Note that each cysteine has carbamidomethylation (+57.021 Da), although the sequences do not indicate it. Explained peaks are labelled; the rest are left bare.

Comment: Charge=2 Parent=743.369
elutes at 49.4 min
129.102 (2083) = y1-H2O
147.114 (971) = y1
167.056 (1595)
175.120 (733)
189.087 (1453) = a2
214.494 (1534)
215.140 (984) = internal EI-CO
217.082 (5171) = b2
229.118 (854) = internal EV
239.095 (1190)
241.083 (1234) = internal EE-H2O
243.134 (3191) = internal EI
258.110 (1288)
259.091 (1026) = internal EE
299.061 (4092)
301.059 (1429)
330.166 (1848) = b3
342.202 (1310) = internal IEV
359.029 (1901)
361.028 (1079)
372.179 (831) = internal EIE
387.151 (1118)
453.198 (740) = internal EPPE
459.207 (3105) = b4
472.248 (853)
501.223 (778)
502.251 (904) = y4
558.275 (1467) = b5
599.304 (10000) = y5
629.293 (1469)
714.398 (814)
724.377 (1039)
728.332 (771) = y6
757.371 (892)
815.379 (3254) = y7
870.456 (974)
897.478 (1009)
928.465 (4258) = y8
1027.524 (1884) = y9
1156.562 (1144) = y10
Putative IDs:
- SEIEVISEPPEEK: near certain
PTMs: none; Chemical formula: C64H104N14O26; Backbone bonds with an ion: 9 of 12; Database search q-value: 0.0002; Source protein: SLIT-ROBO Rho GTPase-activating protein 2 (SRGAP2, O75044); Organism: Homo sapiens; Observed mass: 1484.723 Da

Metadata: The sample is from Homo sapiens. Co-IP eluted from Sepharose beads in SDS/DTT; reduction, alkylation, SP3 bead clean-up and overnight trypsin digestion; peptides separated on Ultimate 3000 nanoLC and analysed by data-dependent acquisition on Q Exactive instruments. Proteolysis: trypsin. Instrument: Q Exactive HF, HCD.